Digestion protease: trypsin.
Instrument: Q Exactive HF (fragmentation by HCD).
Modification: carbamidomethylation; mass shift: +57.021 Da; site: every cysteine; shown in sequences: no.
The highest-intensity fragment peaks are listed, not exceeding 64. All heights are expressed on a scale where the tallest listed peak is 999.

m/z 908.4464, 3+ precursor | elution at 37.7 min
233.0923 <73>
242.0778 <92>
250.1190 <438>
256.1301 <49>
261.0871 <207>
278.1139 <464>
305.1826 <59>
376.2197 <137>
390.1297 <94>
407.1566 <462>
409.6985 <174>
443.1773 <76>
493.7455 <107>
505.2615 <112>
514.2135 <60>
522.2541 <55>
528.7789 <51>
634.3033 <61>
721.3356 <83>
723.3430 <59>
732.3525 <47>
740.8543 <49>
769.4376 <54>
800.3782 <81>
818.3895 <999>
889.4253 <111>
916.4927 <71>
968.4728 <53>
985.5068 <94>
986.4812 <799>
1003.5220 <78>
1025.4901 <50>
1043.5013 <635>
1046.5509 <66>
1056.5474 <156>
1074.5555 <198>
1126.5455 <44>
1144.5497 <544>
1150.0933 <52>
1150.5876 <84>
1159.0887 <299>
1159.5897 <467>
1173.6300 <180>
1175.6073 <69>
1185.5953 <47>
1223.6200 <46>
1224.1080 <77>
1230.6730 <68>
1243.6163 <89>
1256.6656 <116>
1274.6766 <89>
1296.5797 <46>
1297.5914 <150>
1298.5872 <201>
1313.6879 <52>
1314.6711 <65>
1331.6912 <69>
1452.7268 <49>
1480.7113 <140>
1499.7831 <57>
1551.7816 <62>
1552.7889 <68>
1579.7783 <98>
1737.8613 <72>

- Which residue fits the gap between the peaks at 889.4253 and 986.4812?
  Observed 97.0559, residue mass 97.0528, matched to proline (P).

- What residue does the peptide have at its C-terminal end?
  Lysine (K)

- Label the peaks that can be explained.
  y3 +GTK	305.1826
y4 +A	376.2197
y5 +E	505.2615
y6 +E	634.3033
y7 +S	721.3356
y8 +P	818.3895
y8++	409.6985
y9 +A	889.4253
y10 +P	986.4812
y10++	493.7455
y11 +G	1043.5013
y11++	522.2541
y12 +T	1144.5497
y13 +V	1243.6163
y23++	1159.0887
y24++ +E	1223.6200
b2 +NY	278.1139
b3 +E	407.1566
b13	1480.7113
b13++	740.8543
b14 +V	1579.7783
b16 +TG	1737.8613
y8-H2O	800.3782
y10-H2O	968.4728
y11-H2O	1025.4901
y12-H2O	1126.5455
y23-H2O++	1150.0933
b2-NH3	261.0871
b3-NH3	390.1297
a2	250.1190
a14	1551.7816
internal TGP	256.1301
internal PSEE	443.1773
internal PSEEA	514.2135
y23-H2O++ isotope	1150.5876
y23++ isotope	1159.5897
a14 isotope	1552.7889

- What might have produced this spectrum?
    NYEPSVDRLTFSAVTGPAPSEEAGTK | near certain, 99%

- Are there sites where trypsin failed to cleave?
  1 in total, after R8.

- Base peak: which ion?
  m/z 818.3895 = y8; the last 8 residues (PSEEAGTK), charge 1+.

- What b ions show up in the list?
  b2, b3, b13, b14 and b16.